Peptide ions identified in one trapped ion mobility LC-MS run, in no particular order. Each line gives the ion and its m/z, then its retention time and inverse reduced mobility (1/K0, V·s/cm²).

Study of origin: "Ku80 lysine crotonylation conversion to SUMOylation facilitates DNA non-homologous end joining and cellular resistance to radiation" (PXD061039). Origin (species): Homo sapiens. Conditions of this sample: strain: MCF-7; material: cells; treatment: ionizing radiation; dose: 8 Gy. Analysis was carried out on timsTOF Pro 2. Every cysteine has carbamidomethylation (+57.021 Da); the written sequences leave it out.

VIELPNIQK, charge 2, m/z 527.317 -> 1/K0 0.864, RT 34.7 min
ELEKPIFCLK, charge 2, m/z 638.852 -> 1/K0 0.985, RT 33.0 min
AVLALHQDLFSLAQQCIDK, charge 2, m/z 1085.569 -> 1/K0 1.287, RT 65.6 min
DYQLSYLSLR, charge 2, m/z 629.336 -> 1/K0 0.951, RT 53.0 min
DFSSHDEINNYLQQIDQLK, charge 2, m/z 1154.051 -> 1/K0 1.249, RT 66.4 min
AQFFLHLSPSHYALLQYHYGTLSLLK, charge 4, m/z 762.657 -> 1/K0 1.012, RT 71.1 min
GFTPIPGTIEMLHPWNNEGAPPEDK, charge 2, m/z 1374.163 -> 1/K0 1.348, RT 67.1 min
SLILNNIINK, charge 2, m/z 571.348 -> 1/K0 0.922, RT 45.1 min
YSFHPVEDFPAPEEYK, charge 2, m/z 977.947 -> 1/K0 1.160, RT 44.1 min
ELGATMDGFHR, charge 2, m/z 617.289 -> 1/K0 0.950, RT 18.7 min
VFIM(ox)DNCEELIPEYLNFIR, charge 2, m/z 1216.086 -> 1/K0 1.336, RT 77.5 min
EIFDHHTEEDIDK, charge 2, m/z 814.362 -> 1/K0 1.047, RT 12.7 min
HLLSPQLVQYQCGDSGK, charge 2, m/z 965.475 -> 1/K0 1.145, RT 29.6 min
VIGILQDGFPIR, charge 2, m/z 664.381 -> 1/K0 0.973, RT 64.7 min
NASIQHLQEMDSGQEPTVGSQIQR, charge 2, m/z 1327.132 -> 1/K0 1.310, RT 30.5 min
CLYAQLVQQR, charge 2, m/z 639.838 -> 1/K0 0.968, RT 30.1 min
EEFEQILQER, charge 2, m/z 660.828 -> 1/K0 0.962, RT 40.1 min
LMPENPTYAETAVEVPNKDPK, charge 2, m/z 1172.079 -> 1/K0 1.293, RT 34.0 min
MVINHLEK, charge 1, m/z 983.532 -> 1/K0 1.119, RT 7.9 min
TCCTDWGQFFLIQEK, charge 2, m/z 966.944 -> 1/K0 1.162, RT 70.9 min
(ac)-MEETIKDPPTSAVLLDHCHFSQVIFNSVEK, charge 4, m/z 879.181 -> 1/K0 1.058, RT 71.8 min
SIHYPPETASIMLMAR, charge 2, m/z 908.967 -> 1/K0 1.141, RT 49.9 min
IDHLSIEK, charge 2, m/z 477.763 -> 1/K0 0.851, RT 9.3 min
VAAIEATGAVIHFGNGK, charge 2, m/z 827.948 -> 1/K0 1.168, RT 38.6 min
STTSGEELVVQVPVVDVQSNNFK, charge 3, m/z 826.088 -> 1/K0 0.954, RT 63.5 min
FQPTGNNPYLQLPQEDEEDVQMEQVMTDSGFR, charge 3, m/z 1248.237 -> 1/K0 1.130, RT 76.9 min
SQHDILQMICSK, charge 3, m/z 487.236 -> 1/K0 0.779, RT 35.4 min
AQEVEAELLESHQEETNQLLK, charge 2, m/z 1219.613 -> 1/K0 1.315, RT 44.1 min
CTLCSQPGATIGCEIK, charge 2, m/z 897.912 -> 1/K0 1.126, RT 29.3 min
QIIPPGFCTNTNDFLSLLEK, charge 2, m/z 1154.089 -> 1/K0 1.291, RT 82.7 min
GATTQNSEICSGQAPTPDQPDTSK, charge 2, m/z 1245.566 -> 1/K0 1.225, RT 14.8 min
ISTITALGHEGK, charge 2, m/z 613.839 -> 1/K0 0.979, RT 13.5 min
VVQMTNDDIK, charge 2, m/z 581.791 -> 1/K0 0.915, RT 11.9 min
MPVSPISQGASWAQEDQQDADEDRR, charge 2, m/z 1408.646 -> 1/K0 1.321, RT 37.6 min
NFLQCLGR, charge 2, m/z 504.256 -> 1/K0 0.853, RT 34.1 min
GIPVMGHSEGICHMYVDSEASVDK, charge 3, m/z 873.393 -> 1/K0 1.008, RT 37.0 min
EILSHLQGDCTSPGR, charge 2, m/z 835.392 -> 1/K0 1.074, RT 16.9 min
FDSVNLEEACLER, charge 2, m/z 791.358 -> 1/K0 1.045, RT 41.1 min
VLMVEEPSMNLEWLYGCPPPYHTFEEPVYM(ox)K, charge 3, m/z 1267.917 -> 1/K0 1.150, RT 79.6 min
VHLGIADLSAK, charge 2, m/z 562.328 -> 1/K0 0.907, RT 28.0 min
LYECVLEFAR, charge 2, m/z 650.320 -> 1/K0 0.968, RT 52.0 min
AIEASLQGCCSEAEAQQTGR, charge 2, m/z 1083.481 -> 1/K0 1.183, RT 20.5 min
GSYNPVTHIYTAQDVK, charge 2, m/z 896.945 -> 1/K0 1.134, RT 25.8 min
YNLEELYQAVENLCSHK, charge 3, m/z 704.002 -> 1/K0 0.946, RT 77.1 min
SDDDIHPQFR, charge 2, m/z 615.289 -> 1/K0 0.934, RT 10.8 min
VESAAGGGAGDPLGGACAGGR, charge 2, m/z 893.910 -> 1/K0 1.082, RT 16.2 min
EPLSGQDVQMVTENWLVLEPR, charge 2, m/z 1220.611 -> 1/K0 1.300, RT 79.2 min
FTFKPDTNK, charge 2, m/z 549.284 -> 1/K0 0.878, RT 10.1 min
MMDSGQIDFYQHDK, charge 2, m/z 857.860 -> 1/K0 1.098, RT 27.3 min
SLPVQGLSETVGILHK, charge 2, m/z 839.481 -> 1/K0 1.152, RT 52.0 min
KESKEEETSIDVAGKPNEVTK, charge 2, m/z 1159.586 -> 1/K0 1.202, RT 7.6 min
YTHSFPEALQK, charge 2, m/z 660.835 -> 1/K0 0.970, RT 14.5 min
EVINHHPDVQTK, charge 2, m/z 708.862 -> 1/K0 0.984, RT 5.4 min
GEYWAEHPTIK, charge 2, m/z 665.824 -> 1/K0 0.986, RT 18.8 min
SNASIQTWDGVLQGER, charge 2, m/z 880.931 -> 1/K0 1.081, RT 45.5 min
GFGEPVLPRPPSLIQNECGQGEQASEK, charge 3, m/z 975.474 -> 1/K0 1.012, RT 50.3 min
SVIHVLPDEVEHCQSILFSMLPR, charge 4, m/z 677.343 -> 1/K0 0.926, RT 76.1 min
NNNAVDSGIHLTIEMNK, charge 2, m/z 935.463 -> 1/K0 1.159, RT 37.4 min
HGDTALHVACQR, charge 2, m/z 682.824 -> 1/K0 0.973, RT 3.6 min
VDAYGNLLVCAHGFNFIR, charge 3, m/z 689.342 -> 1/K0 0.977, RT 66.6 min
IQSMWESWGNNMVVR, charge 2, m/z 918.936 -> 1/K0 1.120, RT 61.0 min
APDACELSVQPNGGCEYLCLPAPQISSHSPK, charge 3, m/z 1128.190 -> 1/K0 1.090, RT 55.1 min
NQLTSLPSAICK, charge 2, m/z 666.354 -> 1/K0 0.982, RT 33.5 min
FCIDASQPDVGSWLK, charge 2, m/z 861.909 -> 1/K0 1.094, RT 62.5 min
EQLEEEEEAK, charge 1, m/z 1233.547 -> 1/K0 1.149, RT 6.6 min
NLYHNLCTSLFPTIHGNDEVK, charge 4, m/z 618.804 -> 1/K0 0.932, RT 48.7 min